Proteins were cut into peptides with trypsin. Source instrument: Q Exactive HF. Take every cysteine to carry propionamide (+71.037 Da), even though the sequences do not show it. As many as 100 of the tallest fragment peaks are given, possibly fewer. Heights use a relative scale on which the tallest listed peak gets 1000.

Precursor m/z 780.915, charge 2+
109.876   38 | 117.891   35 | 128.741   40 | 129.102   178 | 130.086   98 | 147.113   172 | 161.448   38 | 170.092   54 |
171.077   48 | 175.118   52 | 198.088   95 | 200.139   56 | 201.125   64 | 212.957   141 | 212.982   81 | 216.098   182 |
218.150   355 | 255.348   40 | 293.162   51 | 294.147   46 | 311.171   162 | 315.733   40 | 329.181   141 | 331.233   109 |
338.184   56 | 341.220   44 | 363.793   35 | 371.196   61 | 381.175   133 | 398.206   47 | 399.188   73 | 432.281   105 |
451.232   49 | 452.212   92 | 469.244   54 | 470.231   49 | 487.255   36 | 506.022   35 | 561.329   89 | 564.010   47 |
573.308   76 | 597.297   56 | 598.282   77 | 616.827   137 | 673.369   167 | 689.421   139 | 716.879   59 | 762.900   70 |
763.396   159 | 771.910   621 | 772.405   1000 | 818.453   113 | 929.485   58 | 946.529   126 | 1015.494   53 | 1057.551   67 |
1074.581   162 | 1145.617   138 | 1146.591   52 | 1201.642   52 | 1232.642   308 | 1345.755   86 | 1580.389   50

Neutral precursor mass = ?
Take the m/z, subtract 1.00728, multiply what remains by 2, and you get 1559.815 Da.

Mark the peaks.
147.113 = y1 +K; 218.150 = y2 +A; 331.233 = y3 +I; 432.281 = y4 +T; 561.329 = y5 +E; 689.421 = y6 +K; 818.453 = y7 +E; 946.529 = y8 +Q; 1074.581 = y9 +Q; 1145.617 = y10 +A; 573.308 = y10++; 1232.642 = y11 +S; 616.827 = y11++; 673.369 = y12++ +I; 716.879 = y13++ +S; 216.098 = b2 +QS; 329.181 = b3 +I; 487.255 = b5 +SA; 129.102 = y1-H2O; 130.086 = y1-NH3; 200.139 = y2-H2O; 201.125 = y2-NH3; 929.485 = y8-NH3; 1057.551 = y9-NH3; 198.088 = b2-H2O; 311.171 = b3-H2O; 398.206 = b4-H2O; 399.188 = b4-NH3; 469.244 = b5-H2O; 470.231 = b5-NH3; 597.297 = b6-H2O; 598.282 = b6-NH3; 771.910 = precursor-H2O++; 772.405 = precursor-NH3++

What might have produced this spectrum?
QSISAQQEKETIAK
Conf.: 99%

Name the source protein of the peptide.
ATP synthase peripheral stalk subunit b, mitochondrial (ATP5PB, P13619), residues 225 to 238.

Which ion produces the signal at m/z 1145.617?
For m/z 1145.617, the assignment is y10: the last 10 residues (AQQEKETIAK), charge 1+.

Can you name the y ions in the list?
y1, y2, y3, y4, y5, y6, y7, y8, y9, y10, y11, y12 and y13.

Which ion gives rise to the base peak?
The ion precursor-NH3++ gives the peak at m/z 772.405; it corresponds to the whole peptide after loss of ammonia.